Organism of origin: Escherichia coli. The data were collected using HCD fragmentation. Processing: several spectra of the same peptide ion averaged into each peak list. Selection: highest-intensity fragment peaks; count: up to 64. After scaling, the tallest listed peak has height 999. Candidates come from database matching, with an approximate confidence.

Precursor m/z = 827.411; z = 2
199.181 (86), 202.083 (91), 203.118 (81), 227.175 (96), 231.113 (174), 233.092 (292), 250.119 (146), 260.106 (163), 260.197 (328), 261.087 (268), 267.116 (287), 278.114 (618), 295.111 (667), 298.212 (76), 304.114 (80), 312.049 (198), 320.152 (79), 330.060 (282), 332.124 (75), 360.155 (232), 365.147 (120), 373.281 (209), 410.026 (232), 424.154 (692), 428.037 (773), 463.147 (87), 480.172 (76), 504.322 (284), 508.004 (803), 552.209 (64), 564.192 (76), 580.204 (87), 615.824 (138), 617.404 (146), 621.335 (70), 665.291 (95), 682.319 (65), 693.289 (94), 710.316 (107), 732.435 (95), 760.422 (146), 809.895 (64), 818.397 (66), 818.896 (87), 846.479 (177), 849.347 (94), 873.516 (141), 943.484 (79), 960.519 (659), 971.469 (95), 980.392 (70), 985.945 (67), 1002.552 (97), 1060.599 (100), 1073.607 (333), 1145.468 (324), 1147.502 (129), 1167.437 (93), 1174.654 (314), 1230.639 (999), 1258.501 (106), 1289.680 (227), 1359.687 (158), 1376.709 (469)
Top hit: YNSN[Deamidated]TLNNDIMLIK
Match confidence: 0.99
Modified residues: deamidation on N4 | Molecular formula: C71H116N18O25S | Bond coverage: 11 of 13
Fragment matches: 250.119 a2 | 260.106 b2-H2O | 260.197 y2 | 261.087 b2-NH3 | 278.114 b2 | 304.114 internal SN[Deamidated]T | 360.155 internal DIM | 365.147 b3 | 373.281 y3 | 463.147 b4-NH3 | 480.172 b4 | 504.322 y4 | 564.192 b5-NH3 | 617.404 y5 | 732.435 y6 | 818.896 precursor-NH3++ | 846.479 y7 | 943.484 y8-NH3 | 960.519 y8 | 1073.607 y9 | 1174.654 y10 | 1289.680 y11 | 1359.687 y12-NH3 | 1376.709 y12